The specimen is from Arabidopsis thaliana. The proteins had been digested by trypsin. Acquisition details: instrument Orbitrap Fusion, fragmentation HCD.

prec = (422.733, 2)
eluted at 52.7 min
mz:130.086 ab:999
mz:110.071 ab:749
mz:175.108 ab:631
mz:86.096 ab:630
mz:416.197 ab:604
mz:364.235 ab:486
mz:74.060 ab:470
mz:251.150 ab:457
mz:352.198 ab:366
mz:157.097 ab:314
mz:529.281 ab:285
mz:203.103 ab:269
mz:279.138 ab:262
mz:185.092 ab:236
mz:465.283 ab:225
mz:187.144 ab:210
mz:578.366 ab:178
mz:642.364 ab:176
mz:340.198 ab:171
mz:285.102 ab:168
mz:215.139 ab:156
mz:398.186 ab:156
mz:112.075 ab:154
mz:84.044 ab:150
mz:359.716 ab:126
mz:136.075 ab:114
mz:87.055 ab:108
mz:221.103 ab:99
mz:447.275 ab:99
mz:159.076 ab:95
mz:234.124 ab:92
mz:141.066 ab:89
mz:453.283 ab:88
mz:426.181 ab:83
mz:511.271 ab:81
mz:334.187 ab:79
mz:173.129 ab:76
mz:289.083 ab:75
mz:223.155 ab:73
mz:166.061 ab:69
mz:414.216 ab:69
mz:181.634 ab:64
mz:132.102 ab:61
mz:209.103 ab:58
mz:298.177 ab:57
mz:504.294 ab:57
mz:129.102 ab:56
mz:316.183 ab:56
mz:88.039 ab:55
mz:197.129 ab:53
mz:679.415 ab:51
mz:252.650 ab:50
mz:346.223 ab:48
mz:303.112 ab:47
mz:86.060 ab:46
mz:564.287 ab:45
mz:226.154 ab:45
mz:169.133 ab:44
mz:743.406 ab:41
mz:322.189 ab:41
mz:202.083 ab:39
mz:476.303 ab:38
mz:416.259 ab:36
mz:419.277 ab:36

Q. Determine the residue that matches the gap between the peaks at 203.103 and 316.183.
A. Spacing 113.080 -> leucine or isoleucine (L/I), residue mass 113.084.

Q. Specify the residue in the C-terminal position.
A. L/I (leucine or isoleucine).

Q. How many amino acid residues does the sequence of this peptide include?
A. Its length is 7 residues.

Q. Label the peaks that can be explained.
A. 132.102 [y1]; 279.138 [y2]; 416.197 [y3]; 529.281 [y4]; 642.364 [y5]; 743.406 [y6]; 203.103 [b2]; 316.183 [b3]; 215.139 [y2-CH4SO]; 352.198 [y3-CH4SO]; 398.186 [y3-H2O]; 465.283 [y4-CH4SO]; 511.271 [y4-H2O]; 578.366 [y5-CH4SO]; 679.415 [y6-CH4SO]; 185.092 [b2-H2O]; 298.177 [b3-H2O]; 74.060 [a1]; 175.108 [a2]; 414.216 [p-NH3++]; 223.155 [internal LH-CO]; 251.150 [internal LH]; 285.102 [internal HM(+15.99)]; 364.235 [internal LLH]; 86.096 [imm. L/I]; 110.071 [imm. H]

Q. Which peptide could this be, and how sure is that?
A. TTLLHM(+15.99)L, 0.99

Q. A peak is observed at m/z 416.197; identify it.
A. At m/z 416.197: y3, corresponding to the last 3 residues (HML), charge 1+.

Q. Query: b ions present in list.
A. b2 and b3.

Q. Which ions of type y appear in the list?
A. y1, y2, y3, y4, y5 and y6.